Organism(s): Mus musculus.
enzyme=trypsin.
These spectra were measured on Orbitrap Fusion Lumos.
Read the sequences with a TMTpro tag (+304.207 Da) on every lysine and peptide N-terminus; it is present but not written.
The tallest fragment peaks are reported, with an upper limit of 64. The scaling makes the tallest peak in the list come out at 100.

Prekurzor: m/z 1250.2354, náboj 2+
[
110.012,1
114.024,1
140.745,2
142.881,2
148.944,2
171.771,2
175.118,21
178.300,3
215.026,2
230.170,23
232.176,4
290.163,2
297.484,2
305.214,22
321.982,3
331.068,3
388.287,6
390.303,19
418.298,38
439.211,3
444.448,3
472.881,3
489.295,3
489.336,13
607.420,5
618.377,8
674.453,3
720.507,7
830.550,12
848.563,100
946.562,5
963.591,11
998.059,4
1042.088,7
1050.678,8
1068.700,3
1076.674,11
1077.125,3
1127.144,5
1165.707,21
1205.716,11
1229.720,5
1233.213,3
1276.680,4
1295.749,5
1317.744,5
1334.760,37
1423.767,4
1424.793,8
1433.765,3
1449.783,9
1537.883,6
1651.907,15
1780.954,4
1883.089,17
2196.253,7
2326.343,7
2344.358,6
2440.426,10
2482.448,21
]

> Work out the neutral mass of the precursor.
M = (m/z − 1.00728) × 2 = 2498.456 Da.

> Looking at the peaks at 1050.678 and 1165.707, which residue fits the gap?
That is a gap of 115.029, so it matches aspartate (D) (residue mass 115.027).

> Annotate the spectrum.
- y1 +R, 175.118
- y2 +K, 607.420
- y3 +L, 720.507
- y4 +Q, 848.563
- y5 +D, 963.591
- y6 +I, 1076.674
- y7 +E, 1205.716
- y8 +E, 1334.760
- y9 +D, 1449.783
- b1 +I, 418.298
- b2 +A, 489.336
- b3 +E, 618.377
- b4 +K, 1050.678
- b5 +D, 1165.707
- b9, 1651.907
- y4-H2O, 830.550
- y5-NH3, 946.562
- a1, 390.303
- internal QLK, 674.453
- cleaved tag, 305.214

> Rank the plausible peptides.
IAEKDEEIDQLKR [confident]